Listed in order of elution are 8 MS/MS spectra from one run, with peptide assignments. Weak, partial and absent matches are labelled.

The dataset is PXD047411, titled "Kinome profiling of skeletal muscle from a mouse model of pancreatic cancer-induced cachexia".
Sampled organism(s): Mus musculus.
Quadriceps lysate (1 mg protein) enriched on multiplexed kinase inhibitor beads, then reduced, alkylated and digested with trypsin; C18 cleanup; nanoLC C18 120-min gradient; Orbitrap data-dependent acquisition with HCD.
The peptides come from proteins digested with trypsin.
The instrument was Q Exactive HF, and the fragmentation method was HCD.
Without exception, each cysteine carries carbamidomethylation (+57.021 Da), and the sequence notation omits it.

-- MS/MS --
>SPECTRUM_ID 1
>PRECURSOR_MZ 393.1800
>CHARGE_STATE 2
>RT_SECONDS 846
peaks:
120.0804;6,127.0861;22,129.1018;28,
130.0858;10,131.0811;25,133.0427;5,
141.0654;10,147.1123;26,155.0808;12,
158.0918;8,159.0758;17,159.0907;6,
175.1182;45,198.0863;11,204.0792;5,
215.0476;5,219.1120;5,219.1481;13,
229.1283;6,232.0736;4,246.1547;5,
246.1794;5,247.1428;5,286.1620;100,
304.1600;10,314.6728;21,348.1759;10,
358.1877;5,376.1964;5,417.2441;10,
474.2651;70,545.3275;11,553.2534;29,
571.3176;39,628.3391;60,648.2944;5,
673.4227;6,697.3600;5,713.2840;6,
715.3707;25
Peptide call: HEGESAR
Estimated confidence: weak
Ion assignments: 175.12: y1; 158.09: y1-NH3; 229.13: y2-NH3; 246.15: y2; 648.29: y6

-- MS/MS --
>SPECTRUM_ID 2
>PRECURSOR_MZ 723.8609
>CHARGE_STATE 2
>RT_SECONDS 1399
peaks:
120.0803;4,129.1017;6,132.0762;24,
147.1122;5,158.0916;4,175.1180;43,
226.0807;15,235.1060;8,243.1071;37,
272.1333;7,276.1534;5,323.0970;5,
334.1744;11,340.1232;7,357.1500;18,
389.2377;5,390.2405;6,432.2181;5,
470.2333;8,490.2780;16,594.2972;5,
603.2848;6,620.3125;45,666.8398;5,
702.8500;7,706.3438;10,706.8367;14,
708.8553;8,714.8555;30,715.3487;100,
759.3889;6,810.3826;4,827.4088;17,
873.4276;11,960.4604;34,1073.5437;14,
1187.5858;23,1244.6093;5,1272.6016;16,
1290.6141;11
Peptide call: NQNLSNRPSFNR
Estimated confidence: very strong
Theoretical neutral mass: 1445.7124 Da
Precursor error: -3.5 ppm
Matched intensity: 78%
Residues whose order the peaks leave open: S5-R7, P8-N11
Ion assignments: 715.35: precursor-NH3++; 620.31: y5; 175.12: y1; 243.11: b2; 960.46: y8-NH3; 714.86: precursor-H2O++; 1187.59: y10-NH3; 357.15: b3; 827.41: b7; 1272.60: b11; 226.08: b2-NH3; 1073.54: y9-NH3; 873.43: y7-NH3; 235.11: int. SF; 470.23: b4; 272.13: y2-NH3; 340.12: b3-NH3; 603.28: y5-NH3; 759.39: y6-NH3; 1244.61: a11; 594.30: y10-NH3++; 666.84: y11++; 158.09: y1-NH3; 810.38: b7-NH3; 120.08: Imm-F

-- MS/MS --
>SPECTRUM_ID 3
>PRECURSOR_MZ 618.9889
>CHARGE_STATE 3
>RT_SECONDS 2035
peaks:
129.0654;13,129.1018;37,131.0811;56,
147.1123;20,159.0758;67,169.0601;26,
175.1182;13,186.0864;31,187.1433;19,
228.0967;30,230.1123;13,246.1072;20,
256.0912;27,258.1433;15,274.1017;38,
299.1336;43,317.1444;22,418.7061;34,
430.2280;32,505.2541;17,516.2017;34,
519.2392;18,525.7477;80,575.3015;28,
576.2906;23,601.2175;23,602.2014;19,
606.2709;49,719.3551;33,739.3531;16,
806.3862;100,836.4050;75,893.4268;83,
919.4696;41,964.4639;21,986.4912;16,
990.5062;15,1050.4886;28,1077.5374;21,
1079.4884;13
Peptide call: LTGAVMHYGNMKFKQK selected as M+2
Estimated confidence: weak
Ion assignments: 129.10: y1-H2O; 147.11: y1; 187.14: a2; 258.14: y2-NH3

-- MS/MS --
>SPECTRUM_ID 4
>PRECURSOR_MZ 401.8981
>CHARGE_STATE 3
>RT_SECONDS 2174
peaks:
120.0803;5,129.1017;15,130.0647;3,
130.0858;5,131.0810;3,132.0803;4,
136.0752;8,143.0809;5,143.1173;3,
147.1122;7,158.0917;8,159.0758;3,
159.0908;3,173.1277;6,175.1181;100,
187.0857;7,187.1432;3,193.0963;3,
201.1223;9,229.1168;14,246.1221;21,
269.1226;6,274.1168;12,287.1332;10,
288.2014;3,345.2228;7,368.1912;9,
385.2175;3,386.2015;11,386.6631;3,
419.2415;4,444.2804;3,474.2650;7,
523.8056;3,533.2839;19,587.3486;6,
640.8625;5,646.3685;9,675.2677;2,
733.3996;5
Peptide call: PPWPPGKPTVK
Estimated confidence: weak
Ion assignments: 129.10: y1-H2O; 147.11: y1; 130.09: y1-NH3; 159.09: Imm-W; 444.28: y4

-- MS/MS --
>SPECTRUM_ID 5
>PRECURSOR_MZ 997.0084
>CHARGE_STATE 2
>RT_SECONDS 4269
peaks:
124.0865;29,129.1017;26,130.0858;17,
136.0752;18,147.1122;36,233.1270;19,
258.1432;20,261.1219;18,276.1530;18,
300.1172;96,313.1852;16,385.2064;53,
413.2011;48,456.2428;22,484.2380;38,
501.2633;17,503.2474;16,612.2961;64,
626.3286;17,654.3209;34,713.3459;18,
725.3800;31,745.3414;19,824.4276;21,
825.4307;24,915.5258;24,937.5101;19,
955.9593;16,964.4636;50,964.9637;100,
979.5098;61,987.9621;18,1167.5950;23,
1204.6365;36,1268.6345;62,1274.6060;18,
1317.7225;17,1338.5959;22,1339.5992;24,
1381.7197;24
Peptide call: PSDIAQITSTPTSSM[Oxidation]LTVK
Estimated confidence: moderate
Alternatives: PSDIAQITSTP[Oxidation]TSSMLTVK (very weak)
Ion assignments, taking the likeliest candidate: 300.12: b3; 612.30: b6; 1268.63: y12; 979.51: y9; 385.21: a4; 413.20: b4; 484.24: b5; 1204.64: y12-CH4SO; 147.11: y1; 725.38: b7; 129.10: y1-H2O; 1381.72: y13; 1167.60: y11; 456.24: a5; 1317.72: y13-CH4SO; 130.09: y1-NH3; 313.19: int. IAQ

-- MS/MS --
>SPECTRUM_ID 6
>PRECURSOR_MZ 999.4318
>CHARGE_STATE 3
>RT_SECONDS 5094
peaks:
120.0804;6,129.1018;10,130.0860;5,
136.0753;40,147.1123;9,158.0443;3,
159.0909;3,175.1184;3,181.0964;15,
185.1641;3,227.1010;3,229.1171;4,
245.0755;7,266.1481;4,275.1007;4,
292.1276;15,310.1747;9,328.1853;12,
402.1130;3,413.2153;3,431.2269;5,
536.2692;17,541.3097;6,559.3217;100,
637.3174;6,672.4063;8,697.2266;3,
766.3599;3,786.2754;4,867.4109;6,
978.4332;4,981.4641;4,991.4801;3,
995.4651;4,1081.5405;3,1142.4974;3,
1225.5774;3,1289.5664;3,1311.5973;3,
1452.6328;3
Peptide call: YQEDFENMKDQIYFM[Oxidation]QTETPEYK selected as M+3
Estimated confidence: strong
Theoretical neutral mass: 2992.2783 Da
Matched intensity: 43%
Residues whose order the peaks leave open: Y1-Q2, E3-I12, P20-E21
Ion assignments: 136.08: Imm-Y; 536.27: y4; 292.13: b2; 129.10: y1-H2O; 147.11: y1; 310.17: y2; 120.08: Imm-F; 867.41: y7; 637.32: y5; 130.09: y1-NH3; 995.47: y8; 978.43: y8-NH3; 275.10: b2-NH3; 1289.57: y10; 1142.50: y9; 1225.58: y10-CH4SO; 1452.63: y11; 766.36: y6

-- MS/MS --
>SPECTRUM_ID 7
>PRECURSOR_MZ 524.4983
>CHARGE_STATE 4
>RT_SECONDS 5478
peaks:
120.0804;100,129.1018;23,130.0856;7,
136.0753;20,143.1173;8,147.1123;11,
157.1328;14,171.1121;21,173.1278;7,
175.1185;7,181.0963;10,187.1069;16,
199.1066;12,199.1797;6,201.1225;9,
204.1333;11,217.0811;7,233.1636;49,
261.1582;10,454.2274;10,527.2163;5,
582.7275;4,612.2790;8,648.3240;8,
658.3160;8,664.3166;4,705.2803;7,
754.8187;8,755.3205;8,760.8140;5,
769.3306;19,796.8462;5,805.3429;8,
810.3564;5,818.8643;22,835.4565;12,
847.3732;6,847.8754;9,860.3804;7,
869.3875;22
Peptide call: FLPTVGGQLETAGQGFSYGK, carrying a calcium ion in place of two protons (+37.947 Da) at an undetermined site
Estimated confidence: weak
Ion assignments: 120.08: Imm-F; 233.16: a2; 129.10: y1-H2O; 869.39: y17++; 818.86: y16++; 171.11: int. PT-CO; 136.08: Imm-Y; 769.33: y15++; 187.11: y2-NH3; 199.11: int. PT; 147.11: y1; 204.13: y2; 261.16: b2; 181.10: int. PT-H2O; 454.23: y4; 201.12: int. TV; 658.32: y6; 860.38: y17-H2O++; 173.13: int. TV-CO; 130.09: y1-NH3; 760.81: y15-NH3++; 810.36: y16-NH3++; 582.73: y11-H2O++

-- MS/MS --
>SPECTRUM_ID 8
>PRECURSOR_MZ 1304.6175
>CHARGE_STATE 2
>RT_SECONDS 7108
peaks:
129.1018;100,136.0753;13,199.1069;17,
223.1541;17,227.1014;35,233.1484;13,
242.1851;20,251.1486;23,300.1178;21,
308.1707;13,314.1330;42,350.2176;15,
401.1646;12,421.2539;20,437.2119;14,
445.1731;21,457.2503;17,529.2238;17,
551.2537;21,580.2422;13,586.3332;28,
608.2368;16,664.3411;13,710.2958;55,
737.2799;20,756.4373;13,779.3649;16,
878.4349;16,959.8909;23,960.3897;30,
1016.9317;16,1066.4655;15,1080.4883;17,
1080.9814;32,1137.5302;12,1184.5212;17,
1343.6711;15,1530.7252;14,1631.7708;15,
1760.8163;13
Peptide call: LKPESMYETWEDDLDGIHIVAF
Estimated confidence: weak
Ion assignments: 1080.98: b18++ M+1; 586.33: y5; 242.19: b2; 1080.49: b18++; 136.08: Imm-Y; 756.44: y7